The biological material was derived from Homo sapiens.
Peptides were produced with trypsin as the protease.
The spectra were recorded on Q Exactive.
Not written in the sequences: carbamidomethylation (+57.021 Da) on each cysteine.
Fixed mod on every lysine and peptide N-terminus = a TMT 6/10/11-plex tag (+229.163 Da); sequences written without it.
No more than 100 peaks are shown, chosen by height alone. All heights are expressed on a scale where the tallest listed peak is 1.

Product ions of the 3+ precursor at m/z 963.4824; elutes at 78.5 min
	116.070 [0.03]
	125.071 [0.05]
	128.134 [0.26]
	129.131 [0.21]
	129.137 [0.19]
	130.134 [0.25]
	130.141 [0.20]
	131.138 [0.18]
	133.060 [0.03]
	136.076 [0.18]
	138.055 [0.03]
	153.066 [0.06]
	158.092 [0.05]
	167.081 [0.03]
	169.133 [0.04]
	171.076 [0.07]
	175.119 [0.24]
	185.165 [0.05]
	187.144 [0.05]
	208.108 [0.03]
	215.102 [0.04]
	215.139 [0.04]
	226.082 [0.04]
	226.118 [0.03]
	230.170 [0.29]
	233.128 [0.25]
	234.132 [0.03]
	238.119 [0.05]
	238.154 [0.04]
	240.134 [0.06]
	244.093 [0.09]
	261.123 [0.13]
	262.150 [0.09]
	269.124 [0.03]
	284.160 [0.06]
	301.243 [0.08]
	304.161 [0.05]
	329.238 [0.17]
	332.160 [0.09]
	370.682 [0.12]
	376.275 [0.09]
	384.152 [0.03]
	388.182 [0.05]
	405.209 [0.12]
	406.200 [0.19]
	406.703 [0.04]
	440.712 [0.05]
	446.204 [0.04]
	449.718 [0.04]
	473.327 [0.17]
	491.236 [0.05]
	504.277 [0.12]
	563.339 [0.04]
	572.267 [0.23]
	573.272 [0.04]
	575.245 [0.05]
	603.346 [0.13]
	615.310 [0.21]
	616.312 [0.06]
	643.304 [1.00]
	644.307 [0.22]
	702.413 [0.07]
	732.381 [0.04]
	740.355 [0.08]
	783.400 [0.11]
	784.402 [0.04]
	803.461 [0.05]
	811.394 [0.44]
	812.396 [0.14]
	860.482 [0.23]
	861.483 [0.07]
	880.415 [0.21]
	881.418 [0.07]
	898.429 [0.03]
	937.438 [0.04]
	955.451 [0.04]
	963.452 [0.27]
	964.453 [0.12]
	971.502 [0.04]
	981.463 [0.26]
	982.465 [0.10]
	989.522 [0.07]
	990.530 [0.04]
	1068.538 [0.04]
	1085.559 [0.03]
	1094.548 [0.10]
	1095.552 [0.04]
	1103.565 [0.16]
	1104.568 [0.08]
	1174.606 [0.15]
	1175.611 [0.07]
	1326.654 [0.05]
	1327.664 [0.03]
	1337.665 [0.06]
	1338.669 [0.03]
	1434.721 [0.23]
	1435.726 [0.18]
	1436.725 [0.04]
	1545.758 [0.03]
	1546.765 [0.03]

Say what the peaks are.
* 128.134 = reporter
* 129.131 = reporter
* 129.137 = reporter
* 130.134 = reporter
* 130.141 = reporter
* 131.138 = reporter
* 136.076 = immonium Y
* 158.092 = y(1)-NH3
* 175.119 = y(1)
* 187.144 = int(TL-CO)
* 215.102 = int(VD)
* 215.139 = int(TL)
* 226.118 = int(QP)
* 230.170 = cleaved tag
* 233.128 = int(PY-CO)
* 234.132 = int(PY-CO) 13C
* 240.134 = int(APA)
* 244.093 = int(DQ)
* 261.123 = int(PY)
* 301.243 = a(1)
* 304.161 = y(2)
* 329.238 = b(1)
* 332.160 = int(PYA)
* 388.182 = y(3)-NH3
* 405.209 = y(3)
* 446.204 = int(PYAN)
* 504.277 = y(4)
* 572.267 = b(2)
* 573.272 = b(2) 13C
* 575.245 = int(PYANE)
* 603.346 = y(5)
* 615.310 = a(3)
* 616.312 = a(3) 13C
* 643.304 = b(3)
* 644.307 = b(3) 13C
* 702.413 = y(6)
* 740.355 = b(4)
* 783.400 = a(5)
* 784.402 = a(5) 13C
* 803.461 = y(7)
* 811.394 = b(5)
* 812.396 = b(5) 13C
* 860.482 = y(8)
* 861.483 = y(8) 13C
* 880.415 = b(6)-H2O
* 881.418 = b(6)-H2O 13C
* 898.429 = b(6)
* 981.463 = b(7)-H2O
* 982.465 = b(7)-H2O 13C
* 989.522 = y(9)
* 990.530 = y(9) 13C
* 1085.559 = y(10)-H2O
* 1094.548 = b(8)-H2O
* 1095.552 = b(8)-H2O 13C
* 1103.565 = y(10)
* 1104.568 = y(10) 13C
* 1174.606 = y(11)
* 1175.611 = y(11) 13C
* 1326.654 = b(10)
* 1327.664 = b(10) 13C
* 1337.665 = y(12)
* 1338.669 = y(12) 13C
* 1434.721 = y(13)
* 1435.726 = y(13) 13C
* 1436.725 = y(13) 13C2
* 1545.758 = y(14)-NH3
* 1546.765 = y(14)-NH3 13C

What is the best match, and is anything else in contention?
1. VY(+79.97)APASTLVDQPYANEGTVVVTER (prob. 0.99)